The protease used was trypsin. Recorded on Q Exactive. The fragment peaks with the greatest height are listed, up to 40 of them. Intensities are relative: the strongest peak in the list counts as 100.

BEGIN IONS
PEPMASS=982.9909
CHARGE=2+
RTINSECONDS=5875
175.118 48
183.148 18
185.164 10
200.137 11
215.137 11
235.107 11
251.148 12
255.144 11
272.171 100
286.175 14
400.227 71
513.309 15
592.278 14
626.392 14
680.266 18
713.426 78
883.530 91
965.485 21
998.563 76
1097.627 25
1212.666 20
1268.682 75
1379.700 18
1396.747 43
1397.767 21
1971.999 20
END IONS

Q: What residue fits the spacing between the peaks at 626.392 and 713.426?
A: The gap amounts to 87.034; the matching residue is serine (S) at residue mass 87.032.

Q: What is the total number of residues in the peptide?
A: It has 18 residues.

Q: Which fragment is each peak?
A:
175.118 y1 +R
272.171 y2 +P
400.227 y3 +Q
513.309 y4 +L
626.392 y5 +L
713.426 y6 +S
883.530 y8 +GI
998.563 y9 +D
1097.627 y10 +V
1268.682 y12 +GN
1396.747 y13 +Q
255.144 y2-NH3
680.266 b6-NH3
235.107 int(FS)

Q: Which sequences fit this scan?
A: YGFSNQGNVDGISLLQPR
Reliability: 0.99

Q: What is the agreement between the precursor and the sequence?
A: The theoretical value, m/z 982.9949, yields a relative error of -4.0 ppm.

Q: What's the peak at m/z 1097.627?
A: m/z 1097.627 is identified as y10, representing the last 10 residues (VDGISLLQPR), charge 1+.